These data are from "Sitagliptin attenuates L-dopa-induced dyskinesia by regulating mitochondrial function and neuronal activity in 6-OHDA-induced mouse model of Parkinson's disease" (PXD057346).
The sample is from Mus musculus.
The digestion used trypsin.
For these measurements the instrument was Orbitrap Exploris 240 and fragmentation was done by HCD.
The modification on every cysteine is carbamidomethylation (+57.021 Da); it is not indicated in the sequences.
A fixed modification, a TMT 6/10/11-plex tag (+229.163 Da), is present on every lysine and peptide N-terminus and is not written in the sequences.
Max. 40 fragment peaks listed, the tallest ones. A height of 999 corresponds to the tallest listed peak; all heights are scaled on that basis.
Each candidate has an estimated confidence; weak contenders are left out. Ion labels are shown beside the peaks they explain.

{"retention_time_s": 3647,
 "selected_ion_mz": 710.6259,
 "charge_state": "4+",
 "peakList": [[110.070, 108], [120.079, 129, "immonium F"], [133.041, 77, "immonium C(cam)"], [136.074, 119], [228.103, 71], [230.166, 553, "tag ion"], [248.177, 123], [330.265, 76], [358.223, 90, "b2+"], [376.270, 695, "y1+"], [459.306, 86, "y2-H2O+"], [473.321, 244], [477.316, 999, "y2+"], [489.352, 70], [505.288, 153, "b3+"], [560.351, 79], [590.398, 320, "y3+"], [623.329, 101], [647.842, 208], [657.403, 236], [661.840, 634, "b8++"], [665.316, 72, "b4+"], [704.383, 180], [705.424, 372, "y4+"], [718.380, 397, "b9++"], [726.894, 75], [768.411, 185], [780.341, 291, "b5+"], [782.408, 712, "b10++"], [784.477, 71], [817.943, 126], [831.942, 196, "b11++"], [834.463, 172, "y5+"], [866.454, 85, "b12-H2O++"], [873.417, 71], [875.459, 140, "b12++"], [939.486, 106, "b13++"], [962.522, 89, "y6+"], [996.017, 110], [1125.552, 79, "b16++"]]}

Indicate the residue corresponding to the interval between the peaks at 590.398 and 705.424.
They sit 115.026 apart, and that matches aspartate (D) (residue mass 115.027).

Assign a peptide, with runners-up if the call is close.
GAFCN(deam)GQKLQVSQQEDITK
ID confidence: firm

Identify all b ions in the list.
b2, b3, b4, b5, b8, b9, b10, b11, b12, b13 and b16.

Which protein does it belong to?
Inositol monophosphatase 1 (Impa1, O55023), residues 138 to 156.

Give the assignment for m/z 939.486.
m/z 939.486, ion b13++, the first 13 residues (GAFCNGQKLQVSQ), charge 2+.

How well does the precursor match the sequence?
The m/z calculates to 710.6361, so the error is -14.4 ppm.